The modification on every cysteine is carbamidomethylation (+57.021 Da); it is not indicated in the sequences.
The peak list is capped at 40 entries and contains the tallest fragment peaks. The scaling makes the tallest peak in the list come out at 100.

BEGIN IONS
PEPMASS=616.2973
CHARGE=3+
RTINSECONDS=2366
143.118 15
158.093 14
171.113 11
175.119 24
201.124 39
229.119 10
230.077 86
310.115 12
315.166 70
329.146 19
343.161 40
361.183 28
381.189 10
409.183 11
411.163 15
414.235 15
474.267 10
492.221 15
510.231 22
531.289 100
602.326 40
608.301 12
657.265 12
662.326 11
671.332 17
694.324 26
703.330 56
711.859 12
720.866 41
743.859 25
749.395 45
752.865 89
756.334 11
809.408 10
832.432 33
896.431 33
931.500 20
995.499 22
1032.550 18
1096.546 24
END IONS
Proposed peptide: GGDIVGDHTVM[+15.9949]FAGIGER (prob. 0.99)
Chemical formula: C78H123N23O27S | Calculated mass: 1845.8679 Da | Protein: 4-hydroxy-tetrahydrodipicolinate reductase (dapB, Q0K705) | Residues: 207-224 | Observed mass: 1845.870 Da | Residues whose order the peaks leave open: G1-D3, G6-H8, G16-E17
Assignments:
143.118,GI-CO internal
158.093,y1-NH3
171.113,GI internal
175.119,y1
201.124,TV internal
229.119,DI internal
230.077,b3
310.115,GDH internal
315.166,a4
343.161,b4
361.183,y3
409.183,VGDH internal
411.163,GDHT internal
474.267,y4
531.289,y5
602.326,y6
608.301,y11-H2O++
671.332,y13-CH4SO++
694.324,y13-H2O++
703.330,y13++
720.866,y14-CH4SO++
743.859,b15++
749.395,y7
752.865,y14++
809.408,y15++
832.432,y8-CH4SO
896.431,y8
931.500,y9-CH4SO
995.499,y9
1032.550,y10-CH4SO
1096.546,y10

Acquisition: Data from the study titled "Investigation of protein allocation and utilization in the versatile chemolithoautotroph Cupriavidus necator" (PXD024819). Source species: Cupriavidus necator H16. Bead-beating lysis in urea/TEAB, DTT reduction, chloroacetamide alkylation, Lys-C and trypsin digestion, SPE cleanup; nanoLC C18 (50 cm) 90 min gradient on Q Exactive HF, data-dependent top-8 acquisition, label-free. Experimental condition: strain: H16 (DSM 428); genome: GCA_000009285.2; material: whole cells; setting: chemostat steady state; medium: minimal medium, ammonium limitation (fructose carbon source); dilution rate: 0.25 per hour. Proteolysis was carried out with trypsin. Instrument and fragmentation method: Q Exactive HF, HCD.